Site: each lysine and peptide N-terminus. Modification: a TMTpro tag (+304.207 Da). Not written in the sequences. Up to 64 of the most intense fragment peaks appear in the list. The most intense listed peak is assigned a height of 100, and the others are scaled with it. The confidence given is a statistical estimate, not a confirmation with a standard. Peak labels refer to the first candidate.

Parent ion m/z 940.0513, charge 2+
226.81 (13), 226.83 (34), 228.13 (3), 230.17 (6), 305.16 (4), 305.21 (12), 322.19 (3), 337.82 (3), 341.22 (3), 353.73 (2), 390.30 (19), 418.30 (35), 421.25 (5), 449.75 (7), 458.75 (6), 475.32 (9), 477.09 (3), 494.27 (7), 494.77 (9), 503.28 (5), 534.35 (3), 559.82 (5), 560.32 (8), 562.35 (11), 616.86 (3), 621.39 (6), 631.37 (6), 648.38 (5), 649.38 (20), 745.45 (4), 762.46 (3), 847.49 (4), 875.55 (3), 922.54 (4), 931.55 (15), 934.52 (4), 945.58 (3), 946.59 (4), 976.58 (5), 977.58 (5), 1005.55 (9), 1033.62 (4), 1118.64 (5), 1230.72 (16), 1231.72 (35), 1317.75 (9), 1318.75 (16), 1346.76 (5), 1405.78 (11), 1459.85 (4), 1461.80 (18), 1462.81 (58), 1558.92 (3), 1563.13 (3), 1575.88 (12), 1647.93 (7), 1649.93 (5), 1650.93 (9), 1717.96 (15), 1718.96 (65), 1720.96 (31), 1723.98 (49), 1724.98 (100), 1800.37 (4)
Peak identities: y_2+ +FR (322.19); y_3+ +V (421.25); y_4+ +I (534.35); y_5+ +N (648.38); y_8+ +AII (945.58); y_11+ +PTS (1230.72); y_12+ +S (1317.75); y_14+ +GS (1461.80); b_1+ +I (418.30); b_2+ +G (475.32); b_3+ +S (562.35); b_4+ +S (649.38); b_6+ +PT (847.49); b_7+ +S (934.52); b_8+ +A (1005.55); b_9+ +I (1118.64); b_10+ +I (1231.72); y_2-NH3+ (305.16); b_4-H2O+ (631.37); a_1+ (390.30); a_4+ (621.39); precursor-NH3++ (931.55); int IIN (341.22); cleaved tag (305.21)
Best match: IGSSPTSAIINIVFR 99%
Modifications: only the fixed ones | Precursor mass error: -1.0 ppm | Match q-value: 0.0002 | Organism: Bdellovibrio bacteriovorus | Observed mass: 1878.088 Da

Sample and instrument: The sample material stems from Bdellovibrio bacteriovorus HD100. Conditions of this sample: strain: HD100 and K-12 MG1655; material: cell pellet; genotype: wild type; medium: Ca/HEPES buffer. Proteolysis was carried out with trypsin. Mass spectrometer: Orbitrap Fusion Lumos.